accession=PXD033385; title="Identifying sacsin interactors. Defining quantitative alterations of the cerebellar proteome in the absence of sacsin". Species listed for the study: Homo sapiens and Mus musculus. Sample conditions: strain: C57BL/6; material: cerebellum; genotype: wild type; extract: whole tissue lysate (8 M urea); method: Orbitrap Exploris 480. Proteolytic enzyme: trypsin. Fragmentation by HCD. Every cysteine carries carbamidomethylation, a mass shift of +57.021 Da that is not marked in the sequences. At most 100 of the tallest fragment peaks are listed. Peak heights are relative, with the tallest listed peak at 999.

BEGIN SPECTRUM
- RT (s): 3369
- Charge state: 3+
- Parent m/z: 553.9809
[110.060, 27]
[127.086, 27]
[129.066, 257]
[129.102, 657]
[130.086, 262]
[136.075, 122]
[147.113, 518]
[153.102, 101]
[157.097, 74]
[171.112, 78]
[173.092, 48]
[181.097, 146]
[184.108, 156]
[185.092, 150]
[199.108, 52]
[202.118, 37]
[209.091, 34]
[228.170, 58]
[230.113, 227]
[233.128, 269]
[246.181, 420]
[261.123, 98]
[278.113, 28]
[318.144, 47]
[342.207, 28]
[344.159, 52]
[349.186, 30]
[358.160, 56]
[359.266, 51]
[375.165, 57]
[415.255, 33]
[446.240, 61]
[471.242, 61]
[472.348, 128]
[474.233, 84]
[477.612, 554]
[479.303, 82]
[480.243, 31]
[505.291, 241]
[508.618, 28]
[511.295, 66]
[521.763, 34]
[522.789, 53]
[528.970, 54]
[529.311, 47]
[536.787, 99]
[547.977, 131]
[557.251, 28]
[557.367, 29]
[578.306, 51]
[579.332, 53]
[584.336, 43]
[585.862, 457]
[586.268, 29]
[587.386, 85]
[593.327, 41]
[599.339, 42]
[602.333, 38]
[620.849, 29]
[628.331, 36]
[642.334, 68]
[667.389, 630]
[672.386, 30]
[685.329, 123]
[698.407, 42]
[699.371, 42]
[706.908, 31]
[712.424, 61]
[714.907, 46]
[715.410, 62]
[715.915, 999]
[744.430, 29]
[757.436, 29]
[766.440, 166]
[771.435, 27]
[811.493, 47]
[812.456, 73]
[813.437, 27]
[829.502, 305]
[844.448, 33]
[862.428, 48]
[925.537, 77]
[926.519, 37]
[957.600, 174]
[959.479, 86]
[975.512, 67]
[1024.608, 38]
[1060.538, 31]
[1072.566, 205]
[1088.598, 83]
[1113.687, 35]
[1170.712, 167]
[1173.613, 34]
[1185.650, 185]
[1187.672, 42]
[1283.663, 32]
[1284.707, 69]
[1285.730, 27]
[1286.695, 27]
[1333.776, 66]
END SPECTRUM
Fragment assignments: 147.113 = y_1; 246.181 = y_2; 359.266 = y_3; 472.348 = y_4; 829.502 = y_7; 415.255 = y_7++; 957.600 = y_8; 479.303 = y_8++; 1113.687 = y_10; 1170.712 = y_11; 585.862 = y_11++; 1333.776 = y_12; 667.389 = y_12++; 715.915 = y_13++; 477.612 = y_13+++; 766.440 = y_14++; 511.295 = y_14+++; 129.066 = b_2; 230.113 = b_3; 129.102 = y_1-H2O; 130.086 = y_1-NH3; 228.170 = y_2-H2O; 698.407 = y_6-H2O; 811.493 = y_7-H2O; 706.908 = y_13-H2O++; 757.436 = y_14-H2O++; 685.329 = b_8-H2O; 1283.663 = b_13-H2O; 642.334 = b_13-H2O++; 699.371 = b_14-NH3++; 202.118 = a_3; 547.977 = parent-H2O+++; 157.097 = internal GV; 171.112 = internal TP-CO; 173.092 = internal AT; 181.097 = internal TP-H2O; 199.108 = internal TP; 233.128 = internal PY-CO; 261.123 = internal PY; 278.113 = internal YGG; 318.144 = internal PYG; 358.160 = internal LED; 375.165 = internal PYGG; 471.242 = internal LEDL; 474.233 = internal PYGGV; 602.333 = internal PYGGVK; 136.075 = Imm-Y
Suggested sequence: GATPYGGVKLEDLIVK
Reliability: firm, 99%
Modifications: none | Error: -2.1 ppm | Intensity explained: 72% | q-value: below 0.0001 | Measured neutral mass: 1658.921 Da | Order not shown by the fragments: G1-A2, G7-V8, L10-D12